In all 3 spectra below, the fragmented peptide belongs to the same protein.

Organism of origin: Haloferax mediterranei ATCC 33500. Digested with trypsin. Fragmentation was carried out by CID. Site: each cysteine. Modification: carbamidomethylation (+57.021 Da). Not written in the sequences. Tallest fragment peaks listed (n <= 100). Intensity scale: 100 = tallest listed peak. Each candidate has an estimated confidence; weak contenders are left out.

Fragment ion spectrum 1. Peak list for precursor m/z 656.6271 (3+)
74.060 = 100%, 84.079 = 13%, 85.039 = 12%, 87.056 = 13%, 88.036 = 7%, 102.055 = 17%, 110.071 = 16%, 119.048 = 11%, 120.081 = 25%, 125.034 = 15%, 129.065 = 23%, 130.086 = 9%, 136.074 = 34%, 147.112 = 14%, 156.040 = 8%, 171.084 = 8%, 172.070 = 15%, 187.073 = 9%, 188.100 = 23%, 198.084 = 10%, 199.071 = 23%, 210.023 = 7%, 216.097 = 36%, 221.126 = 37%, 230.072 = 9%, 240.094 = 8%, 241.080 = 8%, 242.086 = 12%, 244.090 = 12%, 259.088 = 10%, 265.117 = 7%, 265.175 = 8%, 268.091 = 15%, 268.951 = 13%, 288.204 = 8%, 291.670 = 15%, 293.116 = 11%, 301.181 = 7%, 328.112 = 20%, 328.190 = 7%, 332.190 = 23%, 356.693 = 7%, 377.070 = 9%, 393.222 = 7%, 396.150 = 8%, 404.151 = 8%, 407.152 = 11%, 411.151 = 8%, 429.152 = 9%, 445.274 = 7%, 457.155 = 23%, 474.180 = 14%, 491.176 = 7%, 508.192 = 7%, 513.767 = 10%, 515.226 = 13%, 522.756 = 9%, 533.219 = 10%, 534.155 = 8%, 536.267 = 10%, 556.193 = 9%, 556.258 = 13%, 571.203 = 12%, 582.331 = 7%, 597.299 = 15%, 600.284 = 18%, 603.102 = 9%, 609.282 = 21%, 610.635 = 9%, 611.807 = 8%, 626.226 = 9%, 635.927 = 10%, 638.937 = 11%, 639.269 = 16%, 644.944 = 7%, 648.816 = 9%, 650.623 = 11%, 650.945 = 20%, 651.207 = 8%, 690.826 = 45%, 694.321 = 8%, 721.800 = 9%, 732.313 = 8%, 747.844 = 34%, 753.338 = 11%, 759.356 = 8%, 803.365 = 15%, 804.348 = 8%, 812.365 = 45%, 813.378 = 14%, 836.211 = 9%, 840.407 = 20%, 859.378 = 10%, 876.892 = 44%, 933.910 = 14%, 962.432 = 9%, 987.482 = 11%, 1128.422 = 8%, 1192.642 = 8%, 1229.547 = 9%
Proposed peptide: TNEENYETFEEHLGGAK
Estimated probability: 0.99
Identified fragments: {"74.060": "y1^2+", "84.079": "K-NH3 immonium", "102.055": "E immonium", "110.071": "H immonium", "120.081": "F immonium", "129.065": "internal GA", "130.086": "y1-NH3", "136.074": "Y immonium", "147.112": "y1", "188.100": "a2", "198.084": "b2-H2O", "199.071": "b2-NH3", "216.097": "b2", "244.090": "internal NE", "291.670": "y6^2+", "328.112": "b3-NH3", "332.190": "y4", "396.150": "internal EEH", "407.152": "internal ENY", "445.274": "y5", "457.155": "b4-NH3", "474.180": "b4", "571.203": "b5-NH3", "582.331": "y6", "600.284": "y11-H2O^2+", "609.282": "y11^2+", "650.623": "parent-H2O^3+", "650.945": "parent-NH3^3+", "690.826": "y12^2+", "747.844": "y13^2+", "803.365": "y14-H2O^2+", "812.365": "y14^2+", "840.407": "y8", "876.892": "y15^2+", "933.910": "y16^2+", "987.482": "y9"}

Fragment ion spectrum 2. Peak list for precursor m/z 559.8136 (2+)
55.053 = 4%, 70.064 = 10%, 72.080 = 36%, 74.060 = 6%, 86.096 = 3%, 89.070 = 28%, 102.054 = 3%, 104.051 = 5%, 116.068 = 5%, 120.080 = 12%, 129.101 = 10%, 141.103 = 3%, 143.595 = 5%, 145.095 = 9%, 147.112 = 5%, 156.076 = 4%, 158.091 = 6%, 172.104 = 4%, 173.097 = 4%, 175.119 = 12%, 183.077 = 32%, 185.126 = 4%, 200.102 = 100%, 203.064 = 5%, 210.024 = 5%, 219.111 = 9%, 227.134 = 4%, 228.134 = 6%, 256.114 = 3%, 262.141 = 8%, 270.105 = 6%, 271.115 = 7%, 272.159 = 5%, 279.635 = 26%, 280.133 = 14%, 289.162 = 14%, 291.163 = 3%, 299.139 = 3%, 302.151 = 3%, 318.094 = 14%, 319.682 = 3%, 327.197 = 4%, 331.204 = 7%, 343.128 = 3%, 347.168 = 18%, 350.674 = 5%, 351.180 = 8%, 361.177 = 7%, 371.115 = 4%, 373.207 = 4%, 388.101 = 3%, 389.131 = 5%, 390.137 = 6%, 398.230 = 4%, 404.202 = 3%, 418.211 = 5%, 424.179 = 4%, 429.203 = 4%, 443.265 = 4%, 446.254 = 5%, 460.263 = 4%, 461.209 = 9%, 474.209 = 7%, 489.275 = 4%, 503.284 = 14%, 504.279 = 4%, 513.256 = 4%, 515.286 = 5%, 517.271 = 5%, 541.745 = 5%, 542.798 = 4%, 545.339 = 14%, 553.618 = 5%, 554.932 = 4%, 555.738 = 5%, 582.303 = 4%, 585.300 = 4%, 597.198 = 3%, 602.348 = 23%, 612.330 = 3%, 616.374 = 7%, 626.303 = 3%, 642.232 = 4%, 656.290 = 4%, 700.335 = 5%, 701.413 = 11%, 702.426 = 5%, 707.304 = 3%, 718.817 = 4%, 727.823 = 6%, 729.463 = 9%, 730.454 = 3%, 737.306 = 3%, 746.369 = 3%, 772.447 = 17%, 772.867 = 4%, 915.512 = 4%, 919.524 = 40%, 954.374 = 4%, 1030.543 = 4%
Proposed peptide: AQFAVVGAIDK
Estimated probability: 0.99
Identified fragments: {"72.080": "V immonium", "86.096": "L/I immonium", "120.080": "F immonium", "129.101": "y1-H2O", "147.112": "y1", "172.104": "a2", "183.077": "b2-NH3", "185.126": "internal AI", "200.102": "b2", "219.111": "internal FA", "228.134": "internal VGA", "262.141": "y2", "347.168": "b3", "418.211": "b4", "446.254": "y4", "460.263": "y9^2+", "489.275": "a5", "503.284": "y5", "515.286": "y10-H2O^2+", "517.271": "b5", "602.348": "y6", "701.413": "y7", "772.447": "y8", "919.524": "y9", "1030.543": "y10-NH3"}

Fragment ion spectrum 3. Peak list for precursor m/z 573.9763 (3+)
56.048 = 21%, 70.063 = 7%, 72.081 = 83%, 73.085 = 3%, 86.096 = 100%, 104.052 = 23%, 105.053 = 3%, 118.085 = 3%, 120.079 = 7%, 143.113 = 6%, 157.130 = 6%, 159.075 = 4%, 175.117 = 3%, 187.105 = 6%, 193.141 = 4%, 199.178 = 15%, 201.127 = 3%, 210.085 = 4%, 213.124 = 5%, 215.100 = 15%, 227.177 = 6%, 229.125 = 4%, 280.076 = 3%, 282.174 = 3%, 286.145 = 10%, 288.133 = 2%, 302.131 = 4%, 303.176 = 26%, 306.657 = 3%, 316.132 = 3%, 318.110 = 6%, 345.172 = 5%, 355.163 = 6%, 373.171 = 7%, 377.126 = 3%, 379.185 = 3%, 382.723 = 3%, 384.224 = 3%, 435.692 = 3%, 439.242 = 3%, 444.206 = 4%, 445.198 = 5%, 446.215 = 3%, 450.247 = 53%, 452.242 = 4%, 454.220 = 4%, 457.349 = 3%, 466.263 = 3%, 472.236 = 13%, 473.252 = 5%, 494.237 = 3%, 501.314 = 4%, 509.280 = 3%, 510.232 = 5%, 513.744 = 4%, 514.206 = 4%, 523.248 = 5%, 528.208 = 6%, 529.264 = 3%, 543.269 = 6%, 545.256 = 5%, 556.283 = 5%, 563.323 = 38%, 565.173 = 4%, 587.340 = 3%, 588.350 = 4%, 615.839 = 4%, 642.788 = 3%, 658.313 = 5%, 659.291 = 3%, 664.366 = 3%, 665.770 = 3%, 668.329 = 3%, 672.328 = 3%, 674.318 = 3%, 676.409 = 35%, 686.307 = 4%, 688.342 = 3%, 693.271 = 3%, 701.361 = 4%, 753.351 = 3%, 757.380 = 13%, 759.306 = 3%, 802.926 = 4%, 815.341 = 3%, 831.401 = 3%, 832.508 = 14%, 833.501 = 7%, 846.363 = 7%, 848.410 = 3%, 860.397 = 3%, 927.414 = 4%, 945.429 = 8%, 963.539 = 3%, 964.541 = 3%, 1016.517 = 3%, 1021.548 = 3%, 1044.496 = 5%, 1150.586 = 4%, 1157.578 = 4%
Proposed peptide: VDSAVVDAMGVLLFGAR
Estimated probability: 0.99
Identified fragments: {"72.081": "V immonium", "73.085": "V immonium 13C", "86.096": "L/I immonium", "104.052": "M immonium", "105.053": "M immonium 13C", "120.079": "F immonium", "159.075": "internal SA", "175.117": "y1", "187.105": "a2", "215.100": "b2", "229.125": "y2-NH3", "286.145": "y3-NH3", "288.133": "internal MGV", "302.131": "b3", "303.176": "y3", "318.110": "internal DAM", "345.172": "a4", "355.163": "b4-H2O", "373.171": "b4", "450.247": "y4", "454.220": "b5-H2O", "472.236": "b5", "509.280": "y10-NH3^2+", "563.323": "y5", "615.839": "y12-H2O^2+", "668.329": "b7-H2O", "676.409": "y6", "757.380": "b8", "832.508": "y8", "927.414": "b10-H2O", "945.429": "b10", "963.539": "y9", "964.541": "y9 13C", "1044.496": "b11", "1157.578": "b12"}

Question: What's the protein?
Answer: Cytochrome Fbr (hcpG, I3R3Y9).

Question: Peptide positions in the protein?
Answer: TNEENYETFEEHLGGAK (113-129), VDSAVVDAMGVLLFGAR (159-175), AQFAVVGAIDK (667-677).

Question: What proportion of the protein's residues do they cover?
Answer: Residue count: 45 covered of 818 total (6%).